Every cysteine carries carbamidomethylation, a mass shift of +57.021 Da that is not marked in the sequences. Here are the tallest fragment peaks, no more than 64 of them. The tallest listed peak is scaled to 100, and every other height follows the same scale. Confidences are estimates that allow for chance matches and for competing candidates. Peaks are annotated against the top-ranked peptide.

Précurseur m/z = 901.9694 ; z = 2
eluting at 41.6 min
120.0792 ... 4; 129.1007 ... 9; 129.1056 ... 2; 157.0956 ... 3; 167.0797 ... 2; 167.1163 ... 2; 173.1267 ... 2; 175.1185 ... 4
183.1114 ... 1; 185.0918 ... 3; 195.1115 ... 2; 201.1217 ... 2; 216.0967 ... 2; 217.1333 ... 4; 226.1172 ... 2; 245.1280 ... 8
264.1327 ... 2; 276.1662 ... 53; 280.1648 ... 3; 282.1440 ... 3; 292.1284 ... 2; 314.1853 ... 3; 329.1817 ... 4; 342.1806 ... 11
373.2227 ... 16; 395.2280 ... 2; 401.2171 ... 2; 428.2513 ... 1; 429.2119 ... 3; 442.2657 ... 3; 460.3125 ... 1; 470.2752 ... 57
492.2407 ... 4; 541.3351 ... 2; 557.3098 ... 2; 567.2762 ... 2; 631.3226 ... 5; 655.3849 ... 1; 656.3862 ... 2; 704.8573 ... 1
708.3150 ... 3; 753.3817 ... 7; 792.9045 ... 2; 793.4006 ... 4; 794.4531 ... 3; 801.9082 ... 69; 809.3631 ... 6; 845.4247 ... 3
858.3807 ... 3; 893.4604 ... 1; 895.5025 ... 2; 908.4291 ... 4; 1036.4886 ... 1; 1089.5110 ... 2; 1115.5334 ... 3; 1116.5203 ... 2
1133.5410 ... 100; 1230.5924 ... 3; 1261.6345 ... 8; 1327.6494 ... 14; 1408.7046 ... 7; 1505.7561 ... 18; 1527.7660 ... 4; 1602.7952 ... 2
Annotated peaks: imm(F) (120.08), internal SP-CO (157.10), internal SP-H2O (167.08), internal PP-CO (167.12), a(2) (173.13), y(1) (175.12), b(2)-H2O (183.11), internal SP (185.09), internal PP (195.11), b(2) (201.12), internal PF-CO (217.13), internal PQ (226.12), internal PF (245.13), internal SPP-H2O (264.13), y(2) (276.17), b(3)-H2O (280.16), internal SPP (282.14), internal QVT (329.18), internal PPF (342.18), internal PFK (373.22), b(4) (395.23), internal SPPF (429.21), internal PPFK (470.28), y(4) (492.24), y(10)++ (567.28), y(11)++ (631.32), y(12)++ (704.86), y(6) (708.32), y(13)++ (753.38), y(14)-H2O++ (792.90), y(14)-NH3++ (793.40), y(14)++ (801.91), y(7) (809.36), y(15)++ (845.42), parent-NH3++ (893.46), b(8) (895.50), y(8) (908.43), y(9) (1036.49), y(10)-H2O (1115.53), y(10)-NH3 (1116.52), y(10) (1133.54), y(11) (1261.63), y(12) (1408.70), y(13) (1505.76), b(14) (1527.77), y(14) (1602.80)
Candidates, best first:
1. LSPPFKPQVTSETDTR, high, 99%
Mods: none | Elemental formula: C79H127N21O27 | Calculated mass: 1801.9210 Da | Precursor mass error: +1.8 ppm | Intensity explained: 89% | Backbone bonds with an ion: 13 of 15 | Protein match: RAC-alpha serine/threonine-protein kinase (AKT1, P31749) | Position in protein: 421-436 | Taxon: Homo sapiens | Observed mass: 1801.924 Da | Stretches of unproven order: S11-E12, T13-D14

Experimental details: This sample is of Homo sapiens origin. Experimental condition: clinical group: histologically normal; time: adult; material: CD8+ T cells; extract: basic reversed-phase peptide fractionation; method: basic reversed-phase fractionation, LTQ Orbitrap Elite; fraction: 15. Proteins were subjected to digestion with trypsin. These are HCD spectra.